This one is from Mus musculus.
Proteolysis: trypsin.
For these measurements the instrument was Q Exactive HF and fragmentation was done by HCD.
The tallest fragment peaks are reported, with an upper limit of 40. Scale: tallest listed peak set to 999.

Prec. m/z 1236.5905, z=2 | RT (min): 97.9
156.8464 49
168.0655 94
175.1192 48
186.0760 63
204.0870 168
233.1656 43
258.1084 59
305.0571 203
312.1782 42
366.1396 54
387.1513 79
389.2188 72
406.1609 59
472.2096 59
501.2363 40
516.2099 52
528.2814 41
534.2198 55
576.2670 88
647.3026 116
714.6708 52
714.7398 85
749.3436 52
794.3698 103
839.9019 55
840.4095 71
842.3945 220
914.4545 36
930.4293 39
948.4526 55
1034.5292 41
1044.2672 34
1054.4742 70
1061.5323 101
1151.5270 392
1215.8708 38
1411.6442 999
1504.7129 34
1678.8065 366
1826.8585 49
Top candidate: LFQEEFPGIPYPPDAAVEC(cam)HR (confidence 99%)
Mods: carbamidomethylation on C19 | Calculated mass: 2471.1580 Da | Precursor error: +3.4 ppm | Intensity explained: 75% | Bond coverage: 11 of 20 | Precursor neutral mass: 2471.166 Da | Residues whose order the peaks leave open: L1-Q3, P7-G8, P10-Y11, P13-D14, A15-E18
Peaks accounted for:
y1	175.1192
y2	312.1782
y3	472.2096
y7	842.3945
y9	1054.4742
y10	1151.5270
y10 2+	576.2670
y12	1411.6442
y15	1678.8065
y15 2+	839.9019
b3	389.2188
b5	647.3026
b6	794.3698
b8	948.4526
b9	1061.5323
b4-NH3	501.2363
b8-H2O	930.4293
a2	233.1656
int QE	258.1084
int QEE	387.1513
int EEF	406.1609
int PGIPY	528.2814
int FQEE	534.2198
y15 2+ M+1	840.4095